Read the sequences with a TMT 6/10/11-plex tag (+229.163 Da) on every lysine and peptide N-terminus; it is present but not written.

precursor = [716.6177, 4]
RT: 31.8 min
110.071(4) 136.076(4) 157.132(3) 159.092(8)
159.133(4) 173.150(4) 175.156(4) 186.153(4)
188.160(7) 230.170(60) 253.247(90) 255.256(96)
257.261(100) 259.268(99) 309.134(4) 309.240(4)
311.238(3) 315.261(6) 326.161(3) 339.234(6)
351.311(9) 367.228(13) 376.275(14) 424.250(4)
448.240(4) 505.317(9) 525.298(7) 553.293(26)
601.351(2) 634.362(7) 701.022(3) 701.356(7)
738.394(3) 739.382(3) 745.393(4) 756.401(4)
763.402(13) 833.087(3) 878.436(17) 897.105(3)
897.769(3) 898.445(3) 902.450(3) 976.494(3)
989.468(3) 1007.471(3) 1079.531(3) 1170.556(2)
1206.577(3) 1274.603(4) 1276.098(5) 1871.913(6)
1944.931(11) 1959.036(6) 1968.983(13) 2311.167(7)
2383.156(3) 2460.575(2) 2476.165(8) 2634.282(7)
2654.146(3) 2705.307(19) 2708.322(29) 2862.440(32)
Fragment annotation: 376.275 y1 +K, 505.317 y2 +E, 634.362 y3 +E, 763.402 y4 +E, 878.436 y5 +D, 1007.471 y6 +E, 1871.913 y11, 1968.983 y12 +P, 2311.167 y14 +WR, 833.087 y16 3+ +GE, 367.228 b1 +H, 424.250 b2 +G, 553.293 b3 +E, 448.240 b5 2+ +WR, 701.022 b13 3+, 745.393 y4-H2O, 989.468 y6-H2O, 339.234 a1, 525.298 a3, 110.071 imm(H), 136.076 imm(Y), 159.092 imm(W), 230.170 intact tag, 701.356 b13 3+ M+1
Sequence: HGEWRPSYEKQEDEEEK 99%
PTMs: only the fixed ones | Cleavages seen: 11 of 16 | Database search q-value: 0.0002 | Organism: Pisum sativum | Measured neutral mass: 2862.442 Da

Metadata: Material from Lathyrus oleraceus subsp. oleraceus was analysed. Experimental condition: material: seed protein isolate. Proteolytic enzyme: trypsin. The instrument in this experiment was Q Exactive.